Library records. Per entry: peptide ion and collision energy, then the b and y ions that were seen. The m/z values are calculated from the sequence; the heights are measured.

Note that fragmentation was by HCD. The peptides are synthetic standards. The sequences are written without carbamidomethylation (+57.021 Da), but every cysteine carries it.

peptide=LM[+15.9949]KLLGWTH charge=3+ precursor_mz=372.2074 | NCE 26
156.077	65	y1
195.114	1	b3++
222.106	4	y3++
250.616	6	y4++
251.657	3	b4++
257.124	40	y2
261.127	10	b2
307.158	3	y5++
308.199	6	b5++
389.222	22	b3
427.748	22	y7++
429.749	1	b7++
443.204	14	y3
500.225	100	y4
501.266	83	y8++
502.306	24	b4
613.309	33	y5
615.390	1	b5
726.393	23	y6
854.488	2	y7

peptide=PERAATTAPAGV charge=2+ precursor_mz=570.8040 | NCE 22
118.086	1	y1
175.108	8	y2
246.145	1	y3
343.198	100	y4
399.709	10	b8++
414.235	8	y5
448.235	19	b9++
483.754	44	b10++
512.265	36	b11++
515.282	2	y6
525.278	4	b5
616.330	2	y7
626.326	4	b6
727.373	7	b7
798.410	81	b8
966.500	7	b10
1023.522	3	b11

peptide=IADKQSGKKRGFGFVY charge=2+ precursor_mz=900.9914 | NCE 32
182.081	6	y1
300.155	10	b3
428.250	17	b4
556.309	30	b5
632.308	5	y5
643.341	7	b6
658.875	10	b12++
687.370	19	y12++
751.417	99	y13++
760.920	49	b14++
808.931	27	y14++
810.454	100	b15++
828.457	8	b8
844.449	39	y15++
845.430	20	y7
973.525	21	y8
1101.620	8	y9
1158.642	32	y10
1245.674	73	y11
1373.732	45	y12

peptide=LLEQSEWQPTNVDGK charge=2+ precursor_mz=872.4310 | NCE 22
147.113	1	y1
204.134	10	y2
227.175	10	b2
319.161	22	y3
356.218	7	b3
418.230	8	y4
484.277	9	b4
532.273	6	y5
571.309	6	b5
633.320	2	y6
694.826	6	y12++
700.351	13	b6
730.373	100	y7
759.347	16	y13++
815.889	2	y14++
858.432	24	y8
886.430	14	b7
1014.489	37	b8
1044.511	25	y9
1173.553	9	y10
1212.589	2	b10
1260.585	15	y11
1326.632	3	b11
1388.644	5	y12
1425.701	7	b12
1517.687	5	y13
1540.728	3	b13

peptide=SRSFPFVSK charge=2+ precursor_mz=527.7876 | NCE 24
147.113	30	y1
234.145	78	y2
244.140	6	b2
333.213	9	y3
411.219	15	b7++
454.735	11	b8++
478.241	12	b4
722.362	46	b6
811.435	8	y7
821.430	100	b7
908.462	46	b8

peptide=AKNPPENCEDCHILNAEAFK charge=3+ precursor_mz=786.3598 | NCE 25
147.113	3	y1
183.113	1	y3++
200.139	44	b2
294.181	3	y2
314.182	35	b3
365.218	4	y3
411.235	1	b4
521.788	3	y9++
601.803	12	y10++
659.316	2	y11++
679.341	3	y6
726.785	4	b12++
783.327	6	b13++
792.425	10	y7
803.853	1	y13++
839.869	2	b14++
860.875	2	y14++
905.509	4	y8
925.396	2	y15++
973.922	17	y16++
996.931	2	b17++
1022.449	100	y17++
1032.449	2	b18++
1040.447	1	b9
1079.470	32	y18++
1105.983	2	b19++
1155.474	5	b10